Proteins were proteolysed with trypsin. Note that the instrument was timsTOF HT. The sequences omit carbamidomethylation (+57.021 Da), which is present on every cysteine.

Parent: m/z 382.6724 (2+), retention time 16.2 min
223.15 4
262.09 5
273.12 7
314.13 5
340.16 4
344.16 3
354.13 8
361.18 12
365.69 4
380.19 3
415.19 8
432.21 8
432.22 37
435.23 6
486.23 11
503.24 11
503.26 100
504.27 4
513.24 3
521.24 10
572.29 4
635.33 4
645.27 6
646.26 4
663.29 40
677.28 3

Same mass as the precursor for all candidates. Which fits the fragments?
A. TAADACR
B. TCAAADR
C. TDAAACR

Answer B: TCAAADR. Matched b and y ions: 1 for A, 5 for B and 1 for C.

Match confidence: high
Marked peaks:
262.09,b2
273.12,y2-NH3
344.16,y3-NH3
361.18,y3
415.19,y4-NH3
432.22,y4
486.23,y5-NH3
503.26,y5
646.26,y6-NH3
663.29,y6